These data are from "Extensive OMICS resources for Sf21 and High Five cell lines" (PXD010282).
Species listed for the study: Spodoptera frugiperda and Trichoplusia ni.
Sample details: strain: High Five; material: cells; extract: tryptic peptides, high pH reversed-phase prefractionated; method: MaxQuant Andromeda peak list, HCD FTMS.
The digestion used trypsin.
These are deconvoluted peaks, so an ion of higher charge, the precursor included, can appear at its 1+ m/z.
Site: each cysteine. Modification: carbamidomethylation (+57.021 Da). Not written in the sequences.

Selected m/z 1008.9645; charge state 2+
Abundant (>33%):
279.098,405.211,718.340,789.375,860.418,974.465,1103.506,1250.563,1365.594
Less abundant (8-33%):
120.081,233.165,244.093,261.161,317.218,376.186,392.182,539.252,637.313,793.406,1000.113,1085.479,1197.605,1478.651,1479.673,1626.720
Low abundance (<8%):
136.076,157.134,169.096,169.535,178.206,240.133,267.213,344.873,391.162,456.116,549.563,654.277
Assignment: YDIFLDFENAAPTDTER (confidence 0.99)
Formula: C90H129N21O32 | Calculated monoisotopic mass: 2015.9113 Da | Intensity explained: 83% | Bond coverage: 11 of 16 | Neutral mass: 2015.914 Da | Residues the ladder does not order: Y1-D2, P12-D14, T15-R17
Peak assignments:
  120.081 immonium F
  136.076 immonium Y
  169.096 internal-AP
  233.165 internal-IF-CO
  240.133 internal-AAP
  244.093 internal-EN
  261.161 internal-IF
  279.098 b2
  376.186 internal-DIF
  391.162 internal-FEN
  392.182 b3
  405.211 y3
  539.252 b4
  718.340 y6
  789.375 y7
  860.418 y8
  974.465 y9
  1085.479 y10-H2O
  1103.506 y10
  1250.563 y11
  1365.594 y12
  1479.673 b13-H2O